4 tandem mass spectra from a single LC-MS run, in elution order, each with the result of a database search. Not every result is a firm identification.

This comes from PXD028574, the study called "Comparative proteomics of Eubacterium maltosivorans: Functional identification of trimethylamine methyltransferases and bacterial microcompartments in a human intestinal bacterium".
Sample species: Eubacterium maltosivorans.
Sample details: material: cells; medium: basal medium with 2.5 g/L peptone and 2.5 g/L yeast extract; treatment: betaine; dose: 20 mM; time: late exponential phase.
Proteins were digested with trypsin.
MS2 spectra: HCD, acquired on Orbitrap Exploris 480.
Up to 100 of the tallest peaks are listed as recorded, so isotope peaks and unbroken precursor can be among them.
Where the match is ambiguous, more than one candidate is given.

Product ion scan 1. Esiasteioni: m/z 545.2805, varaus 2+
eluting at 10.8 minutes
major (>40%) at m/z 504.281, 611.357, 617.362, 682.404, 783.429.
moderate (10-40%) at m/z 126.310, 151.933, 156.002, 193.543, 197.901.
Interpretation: DGSNVIVTER
Match probability: 60%
Other candidates: none close
Measured neutral mass: 1088.546 Da
What each peak is:
504.28	y4
617.36	y5

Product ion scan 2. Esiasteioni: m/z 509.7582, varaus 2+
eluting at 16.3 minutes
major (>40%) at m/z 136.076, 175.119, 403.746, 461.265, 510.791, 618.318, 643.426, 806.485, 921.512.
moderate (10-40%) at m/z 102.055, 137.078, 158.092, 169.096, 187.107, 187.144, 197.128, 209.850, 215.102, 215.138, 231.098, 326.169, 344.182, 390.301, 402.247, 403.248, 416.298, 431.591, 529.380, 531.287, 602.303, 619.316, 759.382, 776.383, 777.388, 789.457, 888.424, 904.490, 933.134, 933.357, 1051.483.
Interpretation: no reliable match
Measured neutral mass: 1017.502 Da

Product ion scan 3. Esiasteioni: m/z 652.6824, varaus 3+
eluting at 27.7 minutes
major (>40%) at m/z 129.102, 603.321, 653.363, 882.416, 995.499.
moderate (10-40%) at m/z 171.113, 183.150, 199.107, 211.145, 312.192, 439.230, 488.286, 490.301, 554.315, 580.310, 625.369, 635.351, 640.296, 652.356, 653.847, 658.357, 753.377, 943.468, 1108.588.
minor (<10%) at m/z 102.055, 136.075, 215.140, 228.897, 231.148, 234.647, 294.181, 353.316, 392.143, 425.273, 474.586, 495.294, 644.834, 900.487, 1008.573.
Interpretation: none found
Measured neutral mass: 1955.025 Da

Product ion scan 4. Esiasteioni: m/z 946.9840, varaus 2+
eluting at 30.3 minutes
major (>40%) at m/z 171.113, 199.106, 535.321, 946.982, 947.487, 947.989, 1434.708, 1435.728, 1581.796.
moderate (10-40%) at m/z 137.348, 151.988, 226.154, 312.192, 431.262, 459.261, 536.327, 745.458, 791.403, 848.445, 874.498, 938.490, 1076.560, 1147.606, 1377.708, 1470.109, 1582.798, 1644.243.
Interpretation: unassigned
Measured neutral mass: 1891.953 Da